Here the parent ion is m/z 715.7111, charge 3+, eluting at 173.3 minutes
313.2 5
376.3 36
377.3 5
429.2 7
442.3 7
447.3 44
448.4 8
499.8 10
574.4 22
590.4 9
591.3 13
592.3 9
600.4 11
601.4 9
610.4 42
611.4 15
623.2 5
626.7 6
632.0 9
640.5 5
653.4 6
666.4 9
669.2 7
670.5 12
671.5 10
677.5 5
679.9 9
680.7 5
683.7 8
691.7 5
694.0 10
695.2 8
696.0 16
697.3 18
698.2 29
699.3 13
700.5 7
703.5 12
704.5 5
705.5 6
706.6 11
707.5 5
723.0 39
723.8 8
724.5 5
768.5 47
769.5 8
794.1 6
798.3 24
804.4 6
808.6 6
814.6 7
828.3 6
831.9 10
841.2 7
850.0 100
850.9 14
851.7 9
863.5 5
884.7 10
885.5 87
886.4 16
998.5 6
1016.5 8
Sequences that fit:
1) [TMT6plex]-LDLVQSMMDC[Carbamidomethyl]LYAK[TMT6plex] (confidence 99%)
Modified residues: a TMT 6/10/11-plex tag on the N-terminus, carbamidomethylation on C10 and a TMT 6/10/11-plex tag on K14; Formula: C88[13C]8H159N19[15N]2O27S3; Mass error: +1.4 ppm; Bonds covered: 7 of 13; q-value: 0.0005; Observed mass: 2144.111 Da
Assignments:
850.0  b12^2+
885.5  b6 or b13^2+
768.5  b11^2+
447.3  y2
610.4  y3
376.3  y1
574.4  b8^2+
611.4  y3 M+1
670.5  b4
499.8  y6^2+ or b7-H2O^2+
632.0  b9^2+
448.4  y2 M+1
1016.5  b7
442.3  y5^2+
705.5  y4-H2O
377.3  y1 M+1

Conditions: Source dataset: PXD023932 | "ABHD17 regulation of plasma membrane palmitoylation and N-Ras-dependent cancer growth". organism=Homo sapiens. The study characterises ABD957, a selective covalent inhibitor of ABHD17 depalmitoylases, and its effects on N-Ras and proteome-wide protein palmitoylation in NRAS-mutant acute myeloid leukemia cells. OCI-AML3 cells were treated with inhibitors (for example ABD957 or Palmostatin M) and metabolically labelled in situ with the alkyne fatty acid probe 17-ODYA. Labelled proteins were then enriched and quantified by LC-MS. Conditions of this sample: strain: OCI-AML3; material: cells. Proteins were digested with trypsin. Acquired with CID fragmentation. Fragments were measured at unit resolution, so match them within 0.5 m/z.